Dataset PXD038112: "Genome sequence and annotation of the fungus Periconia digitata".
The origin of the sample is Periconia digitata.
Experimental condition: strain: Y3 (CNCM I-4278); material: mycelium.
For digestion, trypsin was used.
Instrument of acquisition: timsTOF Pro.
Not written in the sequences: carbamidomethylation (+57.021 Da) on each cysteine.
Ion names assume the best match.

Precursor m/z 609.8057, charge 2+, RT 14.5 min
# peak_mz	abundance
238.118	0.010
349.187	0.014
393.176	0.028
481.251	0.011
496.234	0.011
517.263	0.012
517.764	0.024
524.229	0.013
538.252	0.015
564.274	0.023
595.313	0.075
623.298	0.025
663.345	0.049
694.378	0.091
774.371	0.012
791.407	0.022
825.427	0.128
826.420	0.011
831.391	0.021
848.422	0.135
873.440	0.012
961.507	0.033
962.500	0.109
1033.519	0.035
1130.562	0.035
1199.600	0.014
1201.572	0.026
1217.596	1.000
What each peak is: y3+ = 349.187, y5+ = 564.274, y6+ = 663.345, y7+ = 791.407, y8+ = 848.422, y9+ = 961.507, y9++ = 481.251, y7-NH3+ = 774.371, y8-NH3+ = 831.391, b5-H2O+ = 538.252
Possible sequences:
#1 EQIGQVQSMAK - 99%
Elemental formula: C50H87N15O18S | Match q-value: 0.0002 | Source protein: D-lactate dehydrogenase (cytochrome) (PDIGIT_LOCUS12922, A0A9W4UQ13) | Location: 414-424 | Protein's organism: Periconia digitata | Neutral mass: 1217.597 Da | Order not fixed by the main ion series: E1-Q2, Q7-S8, M9-K11
Probable second peptide in the scan: SPAHMVFVSSR (2+, m/z 609.30): y5+ = 595.313, y6+ = 694.378, y7+ = 825.427, y9+ = 1033.519, y10+ = 1130.562